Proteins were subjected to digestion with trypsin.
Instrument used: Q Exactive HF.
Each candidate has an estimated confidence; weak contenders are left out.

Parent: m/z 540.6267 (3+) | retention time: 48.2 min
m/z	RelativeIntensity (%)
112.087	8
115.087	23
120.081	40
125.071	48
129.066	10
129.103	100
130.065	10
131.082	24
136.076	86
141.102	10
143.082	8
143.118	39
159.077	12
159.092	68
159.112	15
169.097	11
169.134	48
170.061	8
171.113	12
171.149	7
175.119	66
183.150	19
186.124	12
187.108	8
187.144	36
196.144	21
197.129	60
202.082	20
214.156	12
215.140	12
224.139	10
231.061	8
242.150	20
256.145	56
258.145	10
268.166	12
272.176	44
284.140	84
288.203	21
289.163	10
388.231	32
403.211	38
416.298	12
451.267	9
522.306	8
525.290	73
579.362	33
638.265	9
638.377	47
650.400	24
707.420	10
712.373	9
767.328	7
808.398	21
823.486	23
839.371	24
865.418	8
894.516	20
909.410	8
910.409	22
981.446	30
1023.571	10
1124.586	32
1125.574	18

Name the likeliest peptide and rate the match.
VPWIDDAGKLHVNR
Confidence in the match: 99%

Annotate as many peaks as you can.
112.087 [imm. R-NH3], 159.092 [imm. W], 169.134 [a2], 175.119 [y1], 197.129 [b2], 289.163 [y2], 388.231 [y3], 525.290 [y4], 638.377 [y5], 712.373 [y12++], 823.486 [y7], 894.516 [y8], 1124.586 [y10]

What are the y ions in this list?
y1, y2, y3, y4, y5, y7, y8, y10 and y12.

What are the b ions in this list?
b2.

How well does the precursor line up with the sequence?
The calculated m/z equals 540.6266; accordingly, the error equals +0.2 ppm.

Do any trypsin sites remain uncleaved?
The enzyme failed to cut after K9, giving a count of 1.